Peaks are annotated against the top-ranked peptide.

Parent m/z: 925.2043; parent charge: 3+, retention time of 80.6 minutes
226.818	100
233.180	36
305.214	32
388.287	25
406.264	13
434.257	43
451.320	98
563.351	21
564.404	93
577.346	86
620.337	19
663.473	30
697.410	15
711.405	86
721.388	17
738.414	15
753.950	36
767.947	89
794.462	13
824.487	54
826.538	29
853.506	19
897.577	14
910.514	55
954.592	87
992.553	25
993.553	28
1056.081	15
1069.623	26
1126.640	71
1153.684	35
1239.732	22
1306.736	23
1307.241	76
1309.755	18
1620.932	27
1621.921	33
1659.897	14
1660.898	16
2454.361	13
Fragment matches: y(1) (451.320), y(2) (564.404), b(8)++ (767.947), y(6) (954.592), b(4)++ (577.346), b(7)++ (711.405), y(8) (1126.640), b(11)++ (910.514), b(9)++ (824.487), b(1) (434.257), b(4) (1153.684), intact tag (305.214), y(3) (663.473), y(4) (826.538), y(13) (1620.932), y(7) (1069.623), y(9) (1239.732), b(2) (620.337), b(3) (721.388), b(14)++ (1056.081), y(5) (897.577), a(1) (406.264)
Top hit: [+304.2071]-EWTK[+304.2071]PGNLIGN[+0.9840]GAYVLK[+304.2071]
Confidence in the match: 0.99
Mods: a TMTpro tag on the N-terminus, a TMTpro tag on K4, deamidation on N11 and a TMTpro tag on K17
Formula: C110[13C]21H208N24[15N]6O34
Calculated monoisotopic mass: 2772.5996 Da
Bonds covered: 14 of 16
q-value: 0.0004
Observed mass: 2772.591 Da

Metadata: Digestion enzyme: trypsin. The spectra were recorded on Orbitrap Fusion Lumos.